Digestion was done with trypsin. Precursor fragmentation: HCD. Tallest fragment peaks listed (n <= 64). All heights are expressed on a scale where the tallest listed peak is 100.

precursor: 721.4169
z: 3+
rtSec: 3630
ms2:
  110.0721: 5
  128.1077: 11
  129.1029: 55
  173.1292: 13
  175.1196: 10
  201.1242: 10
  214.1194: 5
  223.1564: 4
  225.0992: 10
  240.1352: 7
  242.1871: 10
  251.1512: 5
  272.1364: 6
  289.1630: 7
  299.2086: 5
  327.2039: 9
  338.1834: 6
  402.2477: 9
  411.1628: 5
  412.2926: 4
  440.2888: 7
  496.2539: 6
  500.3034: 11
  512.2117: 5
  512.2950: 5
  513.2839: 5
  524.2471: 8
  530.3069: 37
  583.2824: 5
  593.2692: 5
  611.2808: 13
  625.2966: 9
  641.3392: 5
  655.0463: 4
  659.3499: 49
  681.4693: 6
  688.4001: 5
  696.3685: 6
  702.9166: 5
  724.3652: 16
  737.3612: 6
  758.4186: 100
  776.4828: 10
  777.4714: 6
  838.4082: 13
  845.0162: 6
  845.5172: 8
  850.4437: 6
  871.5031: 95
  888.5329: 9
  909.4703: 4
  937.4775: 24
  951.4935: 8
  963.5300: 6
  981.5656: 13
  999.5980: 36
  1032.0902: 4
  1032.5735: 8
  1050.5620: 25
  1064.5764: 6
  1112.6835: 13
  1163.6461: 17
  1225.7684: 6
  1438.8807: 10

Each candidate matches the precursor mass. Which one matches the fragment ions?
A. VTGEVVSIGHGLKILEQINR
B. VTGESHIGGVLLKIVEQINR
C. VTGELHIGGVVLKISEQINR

B (VTGESHIGGVLLKIVEQINR). Totals of matched b and y ions: 9 for A, 25 for B and 10 for C.

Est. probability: 0.99
Marked peaks: y6 at 758.4186, y7 at 871.5031, y5 at 659.3499, y4 at 530.3069, y8 at 999.5980, b11 at 1050.5620, b10 at 937.4775, b12 at 1163.6461, b7 at 724.3652, y18^2+ at 981.5656, b6 at 611.2808, a2 at 173.1292, b9 at 838.4082, y9 at 1112.6835, y8^2+ at 500.3034, y14^2+ at 776.4828, int. LK at 242.1871, y13 at 1438.8807, y1 at 175.1196, int. SH at 225.0992, b2 at 201.1242, y16^2+ at 888.5329, int. IGGV at 327.2039, y3 at 402.2477, y15^2+ isotope at 845.5172, b3-18 at 240.1352, y2 at 289.1630, y10 at 1225.7684, a7 at 696.3685, y15^2+ at 845.0162, y2-17 at 272.1364, int. SHI at 338.1834, int. GESH at 411.1628, b14^2+ at 702.9166, a6 at 583.2824, imm H at 110.0721, y4-18 at 512.2950, y5-18 at 641.3392, b6-18 at 593.2692, int. GGV at 214.1194, y4-17 at 513.2839, int. HI at 251.1512, int. HI-28 at 223.1564, y19^2+ at 1032.0902